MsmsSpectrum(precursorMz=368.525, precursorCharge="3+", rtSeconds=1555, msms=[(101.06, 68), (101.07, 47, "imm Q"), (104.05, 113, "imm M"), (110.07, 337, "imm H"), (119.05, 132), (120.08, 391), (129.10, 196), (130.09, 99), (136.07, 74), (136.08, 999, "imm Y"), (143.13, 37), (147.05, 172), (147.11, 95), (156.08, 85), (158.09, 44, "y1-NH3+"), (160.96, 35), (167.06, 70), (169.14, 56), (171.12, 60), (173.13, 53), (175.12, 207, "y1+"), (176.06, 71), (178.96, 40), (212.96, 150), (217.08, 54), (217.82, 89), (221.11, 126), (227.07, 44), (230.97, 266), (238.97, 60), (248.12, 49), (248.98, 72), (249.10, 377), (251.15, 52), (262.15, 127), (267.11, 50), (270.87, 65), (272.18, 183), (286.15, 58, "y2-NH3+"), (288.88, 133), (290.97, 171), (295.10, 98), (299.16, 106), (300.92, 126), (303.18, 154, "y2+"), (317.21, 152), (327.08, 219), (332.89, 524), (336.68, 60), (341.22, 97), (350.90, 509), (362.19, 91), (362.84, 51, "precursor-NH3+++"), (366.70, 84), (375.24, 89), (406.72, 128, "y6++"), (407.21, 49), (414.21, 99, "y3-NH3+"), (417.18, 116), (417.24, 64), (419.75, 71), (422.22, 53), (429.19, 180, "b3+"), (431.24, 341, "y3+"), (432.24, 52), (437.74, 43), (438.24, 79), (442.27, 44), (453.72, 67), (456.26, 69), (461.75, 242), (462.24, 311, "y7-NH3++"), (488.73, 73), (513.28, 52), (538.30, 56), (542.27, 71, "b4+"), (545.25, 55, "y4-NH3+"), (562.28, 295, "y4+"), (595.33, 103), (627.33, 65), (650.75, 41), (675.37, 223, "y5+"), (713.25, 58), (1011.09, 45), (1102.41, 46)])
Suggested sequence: YQHLMQQR (prob. 99%)
PTMs: none
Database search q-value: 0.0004
Measured neutral mass: 1102.553 Da
Stretches of unproven order: Y1-Q2

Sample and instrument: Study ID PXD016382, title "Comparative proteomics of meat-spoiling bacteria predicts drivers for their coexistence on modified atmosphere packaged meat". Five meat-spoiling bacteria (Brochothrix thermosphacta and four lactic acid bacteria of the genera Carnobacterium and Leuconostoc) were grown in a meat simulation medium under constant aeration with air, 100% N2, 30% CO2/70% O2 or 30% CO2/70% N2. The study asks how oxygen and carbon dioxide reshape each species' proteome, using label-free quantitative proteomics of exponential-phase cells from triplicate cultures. Experimental condition: material: bacterial cells; medium: meat simulation medium; time: exponential growth phase. The protease used was trypsin. Instrument: Q Exactive HF-X, HCD.